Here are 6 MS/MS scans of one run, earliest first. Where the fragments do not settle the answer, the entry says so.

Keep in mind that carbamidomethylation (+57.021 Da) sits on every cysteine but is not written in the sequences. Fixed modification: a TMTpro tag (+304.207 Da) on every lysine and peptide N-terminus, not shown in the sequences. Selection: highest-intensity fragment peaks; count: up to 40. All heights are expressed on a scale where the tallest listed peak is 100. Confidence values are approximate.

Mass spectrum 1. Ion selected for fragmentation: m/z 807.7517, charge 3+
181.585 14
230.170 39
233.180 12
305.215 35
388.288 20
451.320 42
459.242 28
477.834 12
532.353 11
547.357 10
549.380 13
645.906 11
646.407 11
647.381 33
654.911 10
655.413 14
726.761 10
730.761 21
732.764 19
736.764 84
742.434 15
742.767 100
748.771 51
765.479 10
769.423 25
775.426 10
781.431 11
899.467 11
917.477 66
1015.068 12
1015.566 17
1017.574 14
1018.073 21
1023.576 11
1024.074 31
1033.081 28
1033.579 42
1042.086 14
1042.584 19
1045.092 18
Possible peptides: {"ARDGGSS(ph)PTSS(ph)AKK": 0.50, "ARDGGSS(ph)PTS(ph)SAKK": 0.20, "ARDGGSS(ph)PT(ph)SSAKK": 0.10}
The doubt is over which residue is modified.
Fragment matches for the leading candidate:
451.32 → y1+
477.83 → y3++
532.35 → b2+
647.38 → b3+
654.91 → y7-H3PO4++
917.48 → b7-H3PO4+
459.24 → b7-H3PO4++
305.22 → tag ion
655.41 → y7-H3PO4++ isotope

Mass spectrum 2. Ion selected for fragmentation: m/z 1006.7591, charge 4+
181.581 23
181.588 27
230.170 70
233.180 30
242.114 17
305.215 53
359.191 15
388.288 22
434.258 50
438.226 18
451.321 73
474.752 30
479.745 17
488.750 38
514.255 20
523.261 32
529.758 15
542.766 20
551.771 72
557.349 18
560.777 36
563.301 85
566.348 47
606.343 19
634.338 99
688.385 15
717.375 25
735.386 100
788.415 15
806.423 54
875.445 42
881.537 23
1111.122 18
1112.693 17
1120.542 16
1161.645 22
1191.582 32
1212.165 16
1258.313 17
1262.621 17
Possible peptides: {"EEATAS(ph)TSGAANQTTGTDADKTDKNDK": 0.65, "EEATASTS(ph)GAANQTTGTDADKTDKNDK": 0.15, "EEATAST(ph)SGAANQTTGTDADKTDKNDK": 0.05}
The doubt is over which residue is modified.
Fragment matches for the leading candidate:
451.32 → y1+
566.35 → y2+
1112.69 → y4+
434.26 → b1+
563.30 → b2+
634.34 → b3+
735.39 → b4+
806.42 → b5+
717.38 → b4-H2O+
788.42 → b5-H2O+
875.45 → b6-H3PO4+
1120.54 → b9-H3PO4+
1191.58 → b10-H3PO4+
1262.62 → b11-H3PO4+
606.34 → a3+
305.22 → tag ion

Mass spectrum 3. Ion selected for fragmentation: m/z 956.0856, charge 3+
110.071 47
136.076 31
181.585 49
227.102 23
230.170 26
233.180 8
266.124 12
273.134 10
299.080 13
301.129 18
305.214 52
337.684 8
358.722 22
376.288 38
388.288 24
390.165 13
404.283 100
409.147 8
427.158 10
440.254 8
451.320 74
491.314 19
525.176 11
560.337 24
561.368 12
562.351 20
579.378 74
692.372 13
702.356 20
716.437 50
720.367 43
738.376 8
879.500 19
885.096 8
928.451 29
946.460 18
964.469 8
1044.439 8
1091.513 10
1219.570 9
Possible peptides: {"VSS(ph)CPEYQNS(ph)NEQYHQK": 0.65, "VSS(ph)CPEY(ph)QNSNEQYHQK": 0.20, "VSSCPEY(ph)QNS(ph)NEQYHQK": 0.10}
The doubt is over which residue is modified.
Fragment matches for the leading candidate:
451.32 → y1+
579.38 → y2+
716.44 → y3+
358.72 → y3++
879.50 → y4+
440.25 → y4++
404.28 → b1+
491.31 → b2+
1044.44 → b6+
561.37 → y2-H2O+
562.35 → y2-NH3+
560.34 → b3-H3PO4+
720.37 → b4-H3PO4+
946.46 → b6-H3PO4+
376.29 → a1+
227.10 → internal-PE
266.12 → internal-HQ
273.13 → internal-YH-CO
301.13 → internal-YH
390.17 → internal-PEY
110.07 → imm H
136.08 → imm Y
305.21 → tag ion

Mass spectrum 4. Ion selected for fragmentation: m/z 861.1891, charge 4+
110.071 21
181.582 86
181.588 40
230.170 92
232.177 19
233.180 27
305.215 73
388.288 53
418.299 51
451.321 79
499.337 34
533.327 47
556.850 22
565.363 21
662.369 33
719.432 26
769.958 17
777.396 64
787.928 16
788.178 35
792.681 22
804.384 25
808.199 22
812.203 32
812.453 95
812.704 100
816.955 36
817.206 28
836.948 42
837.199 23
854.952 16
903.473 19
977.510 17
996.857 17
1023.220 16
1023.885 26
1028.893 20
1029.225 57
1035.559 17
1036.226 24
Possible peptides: {"IDEDSLS(ph)CKS(ph)TPIDDNKK": 0.35, "IDEDS(ph)LS(ph)CKSTPIDDNKK": 0.20, "IDEDS(ph)LSCKS(ph)TPIDDNKK": 0.20, "IDEDSLSCKS(ph)T(ph)PIDDNKK": 0.10}
The doubt is over which residue is modified.
Fragment matches for the leading candidate:
451.32 → y1+
499.34 → y3++
556.85 → y4++
719.43 → y7++
769.96 → y8++
418.30 → b1+
533.33 → b2+
662.37 → b3+
777.40 → b4+
977.51 → b6+
305.22 → tag ion

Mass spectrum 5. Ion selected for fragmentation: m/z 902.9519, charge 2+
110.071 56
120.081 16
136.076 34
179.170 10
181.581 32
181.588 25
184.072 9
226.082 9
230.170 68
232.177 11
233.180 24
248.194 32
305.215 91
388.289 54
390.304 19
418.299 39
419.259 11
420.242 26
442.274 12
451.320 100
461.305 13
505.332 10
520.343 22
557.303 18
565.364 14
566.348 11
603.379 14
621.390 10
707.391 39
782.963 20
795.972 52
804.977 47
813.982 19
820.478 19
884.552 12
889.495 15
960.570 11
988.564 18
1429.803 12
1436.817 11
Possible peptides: {"ISSDIS(ph)VTS(ph)K": 0.98}
Mods: phosphorylation on S6 and phosphorylation on S9 | Molecular formula: C59[13C]14H129N13[15N]4O30P2 | Precursor mass error: -1.4 ppm | Matched intensity: 36%
Fragment matches:
451.32 → y1+
418.30 → b1+
505.33 → b2+
707.39 → b4+
820.48 → b5+
520.34 → y2-H3PO4+
621.39 → y3-H3PO4+
889.50 → b6-H3PO4+
988.56 → b7-H3PO4+
390.30 → a1+
305.22 → tag ion

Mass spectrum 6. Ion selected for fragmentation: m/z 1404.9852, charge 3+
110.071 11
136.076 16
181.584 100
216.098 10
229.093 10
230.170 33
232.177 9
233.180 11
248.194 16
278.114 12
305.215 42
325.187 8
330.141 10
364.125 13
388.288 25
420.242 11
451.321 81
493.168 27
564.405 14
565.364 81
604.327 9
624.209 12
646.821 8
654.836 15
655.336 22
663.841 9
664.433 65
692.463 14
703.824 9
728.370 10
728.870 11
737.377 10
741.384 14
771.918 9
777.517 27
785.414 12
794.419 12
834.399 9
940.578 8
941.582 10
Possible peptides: {"S(ph)TEHLRSNDFIIS(ph)SYNEEENNTNNYIVNK": 0.20, "S(ph)TEHLRSNDFIISS(ph)YNEEENNTNNYIVNK": 0.20, "ST(ph)EHLRSNDFIIS(ph)SYNEEENNTNNYIVNK": 0.10, "S(ph)TEHLRSNDFIISSYNEEENNT(ph)NNYIVNK": 0.10}
The doubt is over which residue is modified.
Fragment matches for the leading candidate:
451.32 → y1+
565.36 → y2+
664.43 → y3+
777.52 → y4+
940.58 → y5+
604.33 → b3-H3PO4+
741.38 → b4-H3PO4+
663.84 → b9-H3PO4++
703.82 → b9-H2O++
737.38 → b10-H3PO4++
834.40 → b11-NH3++
216.10 → internal-NT
229.09 → internal-NN
278.11 → internal-YN
330.14 → internal-NNT
110.07 → imm H
136.08 → imm Y
305.22 → tag ion

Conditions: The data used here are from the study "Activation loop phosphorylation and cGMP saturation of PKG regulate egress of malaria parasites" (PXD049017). Species: Plasmodium falciparum 3D7. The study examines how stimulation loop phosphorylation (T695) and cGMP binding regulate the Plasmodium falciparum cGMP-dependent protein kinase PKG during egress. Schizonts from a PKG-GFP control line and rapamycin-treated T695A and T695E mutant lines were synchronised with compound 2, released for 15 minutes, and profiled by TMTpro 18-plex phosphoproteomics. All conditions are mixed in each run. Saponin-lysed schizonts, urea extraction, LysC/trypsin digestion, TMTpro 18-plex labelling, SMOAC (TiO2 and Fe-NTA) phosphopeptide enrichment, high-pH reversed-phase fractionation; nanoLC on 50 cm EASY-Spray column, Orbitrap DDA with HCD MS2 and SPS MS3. Sample details: strain: 3D7; material: schizonts; treatment: compound 2 for 2 h then washout for 15 min; extract: phosphopeptides (SMOAC TiO2 and Fe-NTA), high pH reversed-phase fraction; tmt mix: PKG-GFP control, pkg T695A and pkg T695E lines (rapamycin treated), 3 biological x 2 technical replicates; fraction: 4. The digest was prepared with trypsin. Precursors were fragmented using HCD; instrument: Orbitrap Eclipse.